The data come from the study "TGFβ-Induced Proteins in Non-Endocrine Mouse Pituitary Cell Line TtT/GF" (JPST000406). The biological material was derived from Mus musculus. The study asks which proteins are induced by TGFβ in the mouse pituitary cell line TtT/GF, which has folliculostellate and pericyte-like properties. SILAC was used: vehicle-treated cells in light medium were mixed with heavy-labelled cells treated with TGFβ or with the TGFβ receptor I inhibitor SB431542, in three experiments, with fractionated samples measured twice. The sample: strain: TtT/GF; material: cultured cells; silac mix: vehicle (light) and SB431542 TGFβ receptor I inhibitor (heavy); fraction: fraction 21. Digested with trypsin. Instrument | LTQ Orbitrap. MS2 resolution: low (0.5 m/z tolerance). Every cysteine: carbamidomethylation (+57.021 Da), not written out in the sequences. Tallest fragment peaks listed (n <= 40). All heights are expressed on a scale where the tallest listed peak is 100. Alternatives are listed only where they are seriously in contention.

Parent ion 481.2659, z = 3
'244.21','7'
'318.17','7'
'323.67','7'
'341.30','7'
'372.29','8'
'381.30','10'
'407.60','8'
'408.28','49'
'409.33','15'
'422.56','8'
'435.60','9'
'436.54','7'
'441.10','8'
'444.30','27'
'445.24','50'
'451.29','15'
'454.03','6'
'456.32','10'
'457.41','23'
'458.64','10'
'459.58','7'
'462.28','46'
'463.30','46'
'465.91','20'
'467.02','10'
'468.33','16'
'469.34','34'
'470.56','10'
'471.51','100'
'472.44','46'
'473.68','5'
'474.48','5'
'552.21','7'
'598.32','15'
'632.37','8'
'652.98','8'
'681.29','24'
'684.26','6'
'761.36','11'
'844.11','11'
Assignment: HGQTQEYLLKPK
ID confidence: 0.99
Also possible: n/a
Modifications: none; Monoisotopic mass: 1440.7725 Da; Error: +2.3 ppm; Matched intensity: 16%; Bonds covered: 5 of 11; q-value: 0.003; Protein match: Latent-transforming growth factor beta-binding protein 1 (Ltbp1, Q8CG19); Residues: 293-304; Precursor neutral mass: 1440.776 Da; Order taken from the database: G2-Q5, L8-K10, P11-K12
Labelled peaks: y2 (244.21); b6++ (341.30); y6++ (381.30); b7++ (422.56); y11+++ (435.60); b5 (552.21); y5 (598.32); y11++ (652.98); b6 (681.29); y6 (761.36); b7 (844.11)